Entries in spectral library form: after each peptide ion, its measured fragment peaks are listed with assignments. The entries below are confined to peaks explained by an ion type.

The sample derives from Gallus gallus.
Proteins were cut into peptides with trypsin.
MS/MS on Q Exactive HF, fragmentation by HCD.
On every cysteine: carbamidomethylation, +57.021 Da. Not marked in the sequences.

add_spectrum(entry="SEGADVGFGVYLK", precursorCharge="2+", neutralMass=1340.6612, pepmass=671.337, ms2=[(120.081, 100, "imm F"), (129.102, 65, "y1-H2O"), (130.086, 28, "y1-NH3"), (136.076, 60, "imm Y"), (147.113, 47, "y1"), (189.087, 41, "a2"), (217.082, 26, "b2"), (274.102, 21, "b3"), (423.260, 11, "y3"), (783.440, 27, "y7"), (997.536, 10, "y9"), (1125.595, 13, "y11")])
Confidence: 99%